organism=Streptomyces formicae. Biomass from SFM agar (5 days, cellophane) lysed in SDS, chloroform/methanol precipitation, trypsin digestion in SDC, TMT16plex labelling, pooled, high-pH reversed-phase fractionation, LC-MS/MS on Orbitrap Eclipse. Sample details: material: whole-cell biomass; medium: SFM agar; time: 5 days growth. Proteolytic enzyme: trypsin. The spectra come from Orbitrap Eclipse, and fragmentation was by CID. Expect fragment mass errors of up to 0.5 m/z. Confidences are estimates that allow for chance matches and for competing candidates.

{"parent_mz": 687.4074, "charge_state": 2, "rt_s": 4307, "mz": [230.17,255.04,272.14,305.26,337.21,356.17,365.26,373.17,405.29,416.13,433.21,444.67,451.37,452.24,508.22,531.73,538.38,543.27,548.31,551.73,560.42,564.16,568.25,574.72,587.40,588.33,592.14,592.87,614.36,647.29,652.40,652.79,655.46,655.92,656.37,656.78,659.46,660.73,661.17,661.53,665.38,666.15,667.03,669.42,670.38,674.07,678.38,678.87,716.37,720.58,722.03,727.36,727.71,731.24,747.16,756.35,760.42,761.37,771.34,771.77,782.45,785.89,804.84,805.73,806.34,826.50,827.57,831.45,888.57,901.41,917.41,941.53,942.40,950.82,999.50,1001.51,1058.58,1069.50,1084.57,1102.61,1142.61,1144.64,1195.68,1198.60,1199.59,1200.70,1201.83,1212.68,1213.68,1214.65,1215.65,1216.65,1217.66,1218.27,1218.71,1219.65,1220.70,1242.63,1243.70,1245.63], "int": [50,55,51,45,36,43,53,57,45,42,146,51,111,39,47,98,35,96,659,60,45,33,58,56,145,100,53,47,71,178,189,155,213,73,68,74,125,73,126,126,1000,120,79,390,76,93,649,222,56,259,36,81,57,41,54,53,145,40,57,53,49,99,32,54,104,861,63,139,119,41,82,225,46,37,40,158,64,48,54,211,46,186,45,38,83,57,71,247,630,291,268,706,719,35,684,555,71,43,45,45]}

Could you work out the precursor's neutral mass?
1372.800 Da, where the mass equals 2 times (m/z − 1.00728).

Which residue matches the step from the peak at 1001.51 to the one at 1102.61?
Here the gap is 101.10, a match for threonine (T) with its residue mass of 101.05.

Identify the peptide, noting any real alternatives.
(+304.21)-QDVLAGLTPR [very strong]

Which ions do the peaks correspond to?
* 272.14 = y(2)
* 373.17 = y(3)
* 543.27 = y(5)
* 614.36 = y(6)
* 727.36 = y(7)
* 826.50 = y(8)
* 941.53 = y(9)
* 433.21 = b(1)
* 548.31 = b(2)
* 647.29 = b(3)
* 760.42 = b(4)
* 831.45 = b(5)
* 888.57 = b(6)
* 1001.51 = b(7)
* 1102.61 = b(8)
* 1199.59 = b(9)
* 356.17 = y(3)-17
* 1084.57 = b(8)-18
* 405.29 = a(1)
* 678.38 = parent-18^2
* 761.37 = b(4) isotope
* 827.57 = y(8) isotope
* 942.40 = y(9) isotope
* 1200.70 = b(9) isotope

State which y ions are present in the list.
y2, y3, y5, y6, y7, y8 and y9.